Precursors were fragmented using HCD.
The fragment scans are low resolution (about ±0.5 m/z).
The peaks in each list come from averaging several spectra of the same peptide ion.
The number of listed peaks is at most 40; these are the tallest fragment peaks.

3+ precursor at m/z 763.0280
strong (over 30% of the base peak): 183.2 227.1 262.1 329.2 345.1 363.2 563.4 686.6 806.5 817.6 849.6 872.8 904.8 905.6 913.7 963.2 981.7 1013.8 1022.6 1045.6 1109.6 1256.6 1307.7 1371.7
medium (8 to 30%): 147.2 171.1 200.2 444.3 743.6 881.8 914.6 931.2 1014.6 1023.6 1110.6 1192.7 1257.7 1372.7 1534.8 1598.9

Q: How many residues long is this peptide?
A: Residue count: 19.

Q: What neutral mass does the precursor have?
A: Mass (neutral) 2286.062 Da, computed as (m/z − 1.00728) × 3.

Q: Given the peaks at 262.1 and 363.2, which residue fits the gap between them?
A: Gap of 101.1 observed, consistent with residue mass 101.0 for threonine (T).

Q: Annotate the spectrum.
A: 147.2 y1, 563.4 y4, 806.5 y6, 1022.6 y8, 1109.6 y9, 1256.6 y10, 1371.7 y11, 686.6 y11(2+), 1598.9 y13, 849.6 y14(2+), 913.7 y15(2+), 963.2 y16(2+), 1013.8 y17(2+), 262.1 b2, 363.2 b3, 345.1 b3-H2O, 444.3 b4-H2O, 1023.6 y8 13C, 1110.6 y9 13C, 1257.7 y10 13C, 1372.7 y11 13C

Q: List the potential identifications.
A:
1. TC(+57.02)TVQVNLDFSSEQDM(+15.99)IRK: 99%

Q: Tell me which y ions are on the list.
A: y1, y4, y6, y8, y9, y10, y11, y13, y14, y15, y16 and y17.